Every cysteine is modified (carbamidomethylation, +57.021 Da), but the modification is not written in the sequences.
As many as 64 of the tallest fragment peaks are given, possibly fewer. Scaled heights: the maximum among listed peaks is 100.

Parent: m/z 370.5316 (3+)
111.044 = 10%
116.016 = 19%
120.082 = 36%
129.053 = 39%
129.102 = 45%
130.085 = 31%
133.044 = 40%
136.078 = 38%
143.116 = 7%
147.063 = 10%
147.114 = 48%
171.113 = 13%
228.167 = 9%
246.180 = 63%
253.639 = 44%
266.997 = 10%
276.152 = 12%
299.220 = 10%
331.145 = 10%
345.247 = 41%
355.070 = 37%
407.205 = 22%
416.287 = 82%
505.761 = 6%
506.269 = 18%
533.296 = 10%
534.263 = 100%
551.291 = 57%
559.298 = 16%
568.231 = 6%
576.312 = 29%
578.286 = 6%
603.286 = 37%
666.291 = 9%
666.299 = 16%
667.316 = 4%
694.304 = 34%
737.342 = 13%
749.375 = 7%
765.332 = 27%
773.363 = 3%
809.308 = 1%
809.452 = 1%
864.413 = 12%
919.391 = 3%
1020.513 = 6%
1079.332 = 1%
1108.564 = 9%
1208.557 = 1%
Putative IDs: {"VRDYCAVVK": "near certain"}
Modified residues: only the fixed ones | Theoretical neutral mass: 1108.5699 Da | Mass error: +2.7 ppm | Intensity explained: 62% | Backbone bonds with an ion: 6 of 8 | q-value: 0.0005 | From protein: Phloem filament protein (E5676_scaffold306G001660, A0A5D3D2J2) | Location: 174-182 | Protein's organism: Cucumis melo | Measured neutral mass: 1108.573 Da
Labelled peaks: y1-H2O at 129.102, y1-NH3 at 130.085, Imm-C(cam) at 133.044, Imm-Y at 136.078, AV-CO internal at 143.116, y1 at 147.114, AV internal at 171.113, y2 at 246.180, CAV internal at 331.145, y3 at 345.247, y4 at 416.287, y8++ at 505.761, a4 at 506.269, b4 at 534.263, y5-NH3 at 559.298, y5 at 576.312, a5 at 666.299, b5 at 694.304, a6 at 737.342, b6 at 765.332, b7 at 864.413

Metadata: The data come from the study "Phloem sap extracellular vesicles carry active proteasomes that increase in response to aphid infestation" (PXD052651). Organism: Cucumis melo var. momordica. Phloem sap EVs purified, processed by automated SP3 on carboxylate magnetic beads, trypsin digested; nanoLC C18 60 min gradient on TripleTOF 6600plus, data-dependent acquisition. Sample details: material: phloem sap extracellular vesicles. The digest was prepared with trypsin. The peptides were measured on TripleTOF 5600.